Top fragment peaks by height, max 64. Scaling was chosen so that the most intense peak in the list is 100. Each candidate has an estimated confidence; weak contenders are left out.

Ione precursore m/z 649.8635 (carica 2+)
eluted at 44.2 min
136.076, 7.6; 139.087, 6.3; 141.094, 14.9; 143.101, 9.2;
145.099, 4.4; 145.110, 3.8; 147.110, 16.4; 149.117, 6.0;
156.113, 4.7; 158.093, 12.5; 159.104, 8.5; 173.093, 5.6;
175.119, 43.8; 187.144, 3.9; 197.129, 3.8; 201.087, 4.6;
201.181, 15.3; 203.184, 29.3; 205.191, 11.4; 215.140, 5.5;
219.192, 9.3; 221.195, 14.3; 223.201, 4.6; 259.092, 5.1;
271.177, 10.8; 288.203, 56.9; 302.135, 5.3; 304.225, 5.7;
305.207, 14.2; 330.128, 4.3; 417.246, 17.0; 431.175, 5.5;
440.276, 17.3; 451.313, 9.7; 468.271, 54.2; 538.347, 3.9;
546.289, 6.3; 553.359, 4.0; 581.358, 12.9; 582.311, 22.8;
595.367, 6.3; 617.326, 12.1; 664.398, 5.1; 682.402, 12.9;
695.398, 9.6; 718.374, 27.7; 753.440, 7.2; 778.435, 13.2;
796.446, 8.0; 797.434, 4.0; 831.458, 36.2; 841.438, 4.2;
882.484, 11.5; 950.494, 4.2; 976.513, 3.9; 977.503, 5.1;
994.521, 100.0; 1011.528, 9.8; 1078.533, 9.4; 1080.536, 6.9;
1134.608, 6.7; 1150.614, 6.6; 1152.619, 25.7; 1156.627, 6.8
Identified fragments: y1 +R 175.119, y2 +L 288.203, y3 +E 417.246, y4 +E 546.289, y5 +A 617.326, y6 +T 718.374, y7 +I 831.458, b1 +(itraq8)-Y 468.271, b2 +I 581.358, b3 +T 682.402, b4 +A 753.440, b5 +E 882.484, b6 +E 1011.528, y1-NH3 158.093, y2-NH3 271.177, b3-H2O 664.398, TA-CO internal 145.099, TA internal 173.093, IT-CO internal 187.144, IT-H2O internal 197.129, AE internal 201.087, IT internal 215.140, EE internal 259.092, TAE internal 302.135, AEE internal 330.128, TAEE internal 431.175, imm Y 136.076
Top candidate: (itraq8)-YITAEELR (confidence 0.99)
Modifications: an iTRAQ 8-plex tag on the N-terminus
Formula: C51[13C]7H95N14[15N]O18
Theoretical neutral mass: 1297.7185 Da
Mass error: -4.6 ppm
Explained intensity: 46%
Neutral mass: 1297.712 Da
Order not fixed by the main ion series: none

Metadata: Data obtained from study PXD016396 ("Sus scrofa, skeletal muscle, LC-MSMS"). The analysed material came from Sus scrofa domesticus. Sample conditions: run type: fraction series; strain: Duroc x Landrace x Large White crossbred; material: longissimus dorsi skeletal muscle; multiplexed diets: control (1.31% lysine), lysine deficiency (0.83% lysine), lysine rescue, pooled reference; fraction: 10. Digestion protease: trypsin. For these measurements the instrument was Orbitrap Fusion and fragmentation was done by HCD.